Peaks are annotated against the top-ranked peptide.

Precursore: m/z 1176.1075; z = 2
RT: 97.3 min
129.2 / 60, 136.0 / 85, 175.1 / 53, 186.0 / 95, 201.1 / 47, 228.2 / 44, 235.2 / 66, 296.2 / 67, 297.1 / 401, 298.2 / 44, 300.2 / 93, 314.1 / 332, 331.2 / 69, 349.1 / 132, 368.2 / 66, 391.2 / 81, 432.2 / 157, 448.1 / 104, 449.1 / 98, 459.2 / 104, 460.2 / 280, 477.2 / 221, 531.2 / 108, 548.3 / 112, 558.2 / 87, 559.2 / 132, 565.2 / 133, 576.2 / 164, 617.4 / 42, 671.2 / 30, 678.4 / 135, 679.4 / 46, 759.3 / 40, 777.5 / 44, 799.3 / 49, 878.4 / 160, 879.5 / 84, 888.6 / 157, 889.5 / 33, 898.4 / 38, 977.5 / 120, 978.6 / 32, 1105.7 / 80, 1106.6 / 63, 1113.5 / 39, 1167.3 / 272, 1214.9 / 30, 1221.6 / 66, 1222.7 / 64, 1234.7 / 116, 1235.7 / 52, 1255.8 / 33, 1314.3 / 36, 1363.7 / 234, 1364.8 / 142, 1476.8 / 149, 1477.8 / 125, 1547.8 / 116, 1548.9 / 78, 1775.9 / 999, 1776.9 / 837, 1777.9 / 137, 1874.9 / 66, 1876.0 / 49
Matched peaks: y1 = 175.1, y3 = 331.2, y5 = 565.2, y6 = 678.4, y7 = 777.5, y8 = 878.4, y9 = 977.5, y10 = 1105.7, y11 = 1234.7, y12 = 1363.7, y13 = 1476.8, y14 = 1547.8, y16 = 1775.9, y16++ = 888.6, y17 = 1874.9, b2 = 186.0, b3 = 314.1, b4 = 477.2, b5 = 576.2, y7-H2O = 759.3, b3-H2O = 296.2, b3-NH3 = 297.1, b4-H2O = 459.2, b4-NH3 = 460.2, b5-H2O = 558.2, b5-NH3 = 559.2, a5 or y5-NH3 = 548.3, p-H2O++ = 1167.3, imm(Y) = 136.0, y6 iso1 = 679.4, y8 iso1 = 879.5, y9 iso1 = 978.6, y10 iso1 = 1106.6, y11 iso1 = 1235.7, y12 iso1 = 1364.8, y13 iso1 = 1477.8, y14 iso1 = 1548.9, y16 iso1 = 1776.9, y17 iso1 = 1876.0
Likeliest peptide: QGQYVPMAIEEQVTVIYAGVR
Confidence in the match: high
Mods: none
Calculated mass: 2350.1991 Da
Mass error: +0.6 ppm
Matched intensity: 79%
Bond coverage: 16 of 20
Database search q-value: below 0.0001
Order not shown by the fragments: Q1-G2, P6-M7, Y17-A18, G19-V20

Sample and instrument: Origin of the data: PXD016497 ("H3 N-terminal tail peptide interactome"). Taxon: Xenopus laevis. The protease here was trypsin. Setup: Orbitrap Fusion, HCD. Fragment tolerance: 0.5 m/z.